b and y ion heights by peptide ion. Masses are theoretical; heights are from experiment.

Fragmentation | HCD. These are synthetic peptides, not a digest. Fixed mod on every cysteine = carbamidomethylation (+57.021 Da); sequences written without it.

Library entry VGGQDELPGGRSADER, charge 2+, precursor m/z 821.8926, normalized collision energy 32
peak 175.119 14 (y1) / peak 304.162 100 (y2) / peak 342.177 2 (b4) / peak 457.204 2 (b5) / peak 472.731 7 (y9^2) / peak 529.273 11 (y10^2) / peak 577.258 2 (y5) / peak 586.247 3 (b6) / peak 593.794 32 (y11^2) / peak 651.308 2 (y12^2) /
peak 699.331 3 (b7) / peak 743.848 4 (y14^2) / peak 772.358 3 (y15^2) / peak 910.427 1 (b10) / peak 944.454 5 (y9) / peak 1066.528 2 (b11) / peak 1339.624 71 (b14) / peak 1468.666 5 (b15) / peak 1486.688 3 (y14)

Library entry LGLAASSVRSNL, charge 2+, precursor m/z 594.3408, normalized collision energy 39
peak 132.102 4 (y1) / peak 171.113 44 (b2) / peak 246.145 2 (y2) / peak 284.197 42 (b3) / peak 333.177 2 (y3) / peak 355.234 6 (b4) / peak 489.278 12 (y4) / peak 528.793 2 (b11^2) / peak 588.346 13 (y5) / peak 675.378 39 (y6) /
peak 762.410 95 (y7) / peak 833.448 100 (y8) / peak 855.505 1 (b9) / peak 904.485 87 (y9) / peak 1017.569 7 (y10) / peak 1056.580 3 (b11) / peak 1074.590 27 (y11)

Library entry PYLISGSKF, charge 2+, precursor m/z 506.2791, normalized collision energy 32
peak 166.086 18 (y1) / peak 261.123 100 (b2) / peak 294.181 23 (y2) / peak 374.207 57 (b3) / peak 381.213 8 (y3) / peak 438.235 16 (y4) / peak 487.292 6 (b4) / peak 525.267 60 (y5) / peak 574.324 3 (b5) / peak 631.345 1 (b6) /
peak 638.351 44 (y6) / peak 718.377 3 (b7) / peak 751.435 67 (y7) / peak 914.498 37 (y8)

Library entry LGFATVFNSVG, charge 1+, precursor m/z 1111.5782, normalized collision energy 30
peak 318.181 100 (b3) / peak 389.218 39 (b4) / peak 490.266 72 (b5) / peak 523.251 22 (y5) / peak 589.334 83 (b6) / peak 736.403 36 (b7) / peak 850.446 22 (b8) / peak 937.478 25 (b9)

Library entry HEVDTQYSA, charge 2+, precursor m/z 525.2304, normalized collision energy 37
peak 177.087 83 (y2) / peak 267.109 69 (b2) / peak 291.630 4 (b5^2) / peak 340.150 4 (y3) / peak 366.177 30 (b3) / peak 481.204 57 (b4) / peak 582.252 35 (b5) / peak 710.310 100 (b6) / peak 873.374 12 (b7)

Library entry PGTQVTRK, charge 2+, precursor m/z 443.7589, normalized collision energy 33
peak 147.113 36 (y1) / peak 155.081 34 (b2) / peak 256.129 10 (b3) / peak 303.214 3 (y2) / peak 316.198 2 (y5^2) / peak 366.722 6 (y6^2) / peak 370.706 14 (b7^2) / peak 384.188 8 (b4) / peak 395.233 7 (y7^2) / peak 404.262 18 (y3) /
peak 483.256 4 (b5) / peak 503.330 29 (y4) / peak 631.389 33 (y5) / peak 732.436 34 (y6) / peak 789.458 100 (y7)

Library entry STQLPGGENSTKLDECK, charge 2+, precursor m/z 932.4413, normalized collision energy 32
peak 147.113 2 (y1) / peak 189.087 5 (b2) / peak 307.143 11 (y2) / peak 317.146 45 (b3) / peak 430.230 13 (b4) / peak 436.186 5 (y3) / peak 527.282 2 (b5) / peak 551.213 7 (y4) / peak 640.793 4 (y11^2) / peak 664.297 6 (y5) /
peak 669.304 3 (y12^2) / peak 717.830 66 (y13^2) / peak 774.372 12 (y14^2) / peak 792.392 8 (y6) / peak 893.440 7 (y7) / peak 980.472 6 (y8) / peak 1094.515 8 (y9) / peak 1223.557 3 (y10) / peak 1280.579 4 (y11) / peak 1313.670 2 (b13) /
peak 1337.600 10 (y12) / peak 1428.697 2 (b14) / peak 1434.653 100 (y13) / peak 1547.737 4 (y14)

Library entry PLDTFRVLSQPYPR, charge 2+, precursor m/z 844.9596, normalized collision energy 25
peak 175.119 4 (y1) / peak 272.172 6 (y2) / peak 532.288 9 (y4) / peak 631.854 3 (y10^2) / peak 660.346 3 (y5) / peak 682.378 100 (y11^2) / peak 730.388 4 (b6) / peak 739.891 7 (y12^2) / peak 747.378 5 (y6) / peak 796.433 3 (y13^2) /
peak 860.462 6 (y7) / peak 959.531 4 (y8) / peak 1157.631 8 (b10) / peak 1417.747 8 (b12) / peak 1514.800 3 (b13)